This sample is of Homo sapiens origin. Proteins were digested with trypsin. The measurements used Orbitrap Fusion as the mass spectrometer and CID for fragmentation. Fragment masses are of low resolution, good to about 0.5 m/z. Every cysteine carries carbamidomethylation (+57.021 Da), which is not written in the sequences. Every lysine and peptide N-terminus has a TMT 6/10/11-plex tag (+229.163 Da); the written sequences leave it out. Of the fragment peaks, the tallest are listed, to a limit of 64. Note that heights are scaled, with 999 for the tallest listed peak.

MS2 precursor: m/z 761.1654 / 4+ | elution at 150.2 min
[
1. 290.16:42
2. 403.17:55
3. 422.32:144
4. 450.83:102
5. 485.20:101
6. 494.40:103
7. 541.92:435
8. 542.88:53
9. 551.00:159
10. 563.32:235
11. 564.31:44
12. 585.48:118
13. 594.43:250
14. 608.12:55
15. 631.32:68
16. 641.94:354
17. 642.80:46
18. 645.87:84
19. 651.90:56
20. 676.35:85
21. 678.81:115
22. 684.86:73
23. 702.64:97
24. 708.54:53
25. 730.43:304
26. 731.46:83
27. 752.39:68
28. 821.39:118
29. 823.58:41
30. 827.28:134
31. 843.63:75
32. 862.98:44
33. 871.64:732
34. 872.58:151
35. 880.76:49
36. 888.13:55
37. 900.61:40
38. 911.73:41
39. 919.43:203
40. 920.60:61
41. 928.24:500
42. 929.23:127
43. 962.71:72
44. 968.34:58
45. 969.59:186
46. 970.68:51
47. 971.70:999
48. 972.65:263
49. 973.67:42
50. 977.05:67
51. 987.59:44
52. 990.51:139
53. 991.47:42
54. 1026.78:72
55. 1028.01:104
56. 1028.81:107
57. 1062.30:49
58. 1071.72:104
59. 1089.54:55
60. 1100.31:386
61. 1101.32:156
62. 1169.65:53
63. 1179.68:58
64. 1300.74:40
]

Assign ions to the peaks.
290.16: y2, 403.17: y3, 563.32: y4, 676.35: y5, 919.43: y7, 990.51: y8, 1089.54: y9, 871.64: y15(2+), 928.24: y16(2+), 971.70: y17(2+), 1028.01: y18(2+), 1071.72: y19(2+), 1100.31: y20(2+), 631.32: b5, 730.43: b6, 843.63: b7, 422.32: b7(2+), 900.61: b8, 450.83: b8(2+), 987.59: b9, 494.40: b9(2+), 551.00: b10(2+), 594.43: b11(2+), 1300.74: b12, 977.05: b18(2+), 1026.78: b19(2+), 1062.30: b20(2+), 969.59: b9-H2O, 1169.65: b11-H2O, 911.73: b17-H2O(2+), 564.31: y4 M+1, 731.46: b6 M+1, 970.68: b9-H2O M+1, 991.47: y8 M+1

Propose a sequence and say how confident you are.
GEGTGVLGSLSLPLSELLVADQLCLDR (99%)

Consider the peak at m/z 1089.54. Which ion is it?
Assignment for m/z 1089.54: y9, i.e. the last 9 residues (VADQLCLDR), charge 1+.

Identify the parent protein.
Extended synaptotagmin-1 (ESYT1, Q9BSJ8), residues 867 to 893.

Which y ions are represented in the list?
y2, y3, y4, y5, y7, y8, y9, y15, y16, y17, y18, y19 and y20.

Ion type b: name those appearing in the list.
b5, b6, b7, b8, b9, b10, b11, b12, b18, b19 and b20.